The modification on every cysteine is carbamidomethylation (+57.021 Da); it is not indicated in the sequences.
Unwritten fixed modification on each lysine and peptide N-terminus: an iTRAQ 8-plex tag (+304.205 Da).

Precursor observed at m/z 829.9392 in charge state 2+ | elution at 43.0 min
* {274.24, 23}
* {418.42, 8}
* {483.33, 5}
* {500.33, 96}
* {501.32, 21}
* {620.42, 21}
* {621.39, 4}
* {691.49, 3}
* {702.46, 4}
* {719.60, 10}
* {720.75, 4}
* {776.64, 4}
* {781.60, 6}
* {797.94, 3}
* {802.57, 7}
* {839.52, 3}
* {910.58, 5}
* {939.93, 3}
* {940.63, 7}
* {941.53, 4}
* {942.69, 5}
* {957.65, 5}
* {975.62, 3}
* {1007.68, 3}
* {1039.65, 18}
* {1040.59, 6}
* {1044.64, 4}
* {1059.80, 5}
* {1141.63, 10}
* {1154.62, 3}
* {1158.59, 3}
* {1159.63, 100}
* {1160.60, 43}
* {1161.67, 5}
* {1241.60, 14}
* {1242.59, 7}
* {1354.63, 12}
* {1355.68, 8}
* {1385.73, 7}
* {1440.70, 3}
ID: LSDVTHSDPEVR [0.90]
Modifications: only the fixed ones; Formula: C63[13C]7H115N20[15N]O25; Theoretical neutral mass: 1657.8578 Da; Matched intensity: 83%; Bonds covered: 9 of 11; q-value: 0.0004; Neutral mass: 1657.864 Da
Identified fragments:
274.24 → y2
500.33 → y4
839.52 → y7
1039.65 → y9
1154.62 → y10
1241.60 → y11
418.42 → b1
620.42 → b3
719.60 → b4
957.65 → b6
1044.64 → b7
1159.63 → b8
1385.73 → b10
483.33 → y4-NH3
802.57 → b5-H2O
1141.63 → b8-H2O
691.49 → a4
501.32 → y4 M+1
720.75 → b4 M+1
1040.59 → y9 M+1
1160.60 → b8 M+1
1242.59 → y11 M+1

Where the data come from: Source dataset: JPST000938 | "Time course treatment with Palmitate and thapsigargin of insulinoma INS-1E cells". The sample was taken from Rattus rattus. The sample: material: INS-1E insulinoma cells; strain: INS-1E. Enzyme used for proteolysis: trypsin. Instrument = LTQ Orbitrap Velos; fragmentation = CID. Expect fragment mass errors of up to 0.5 m/z.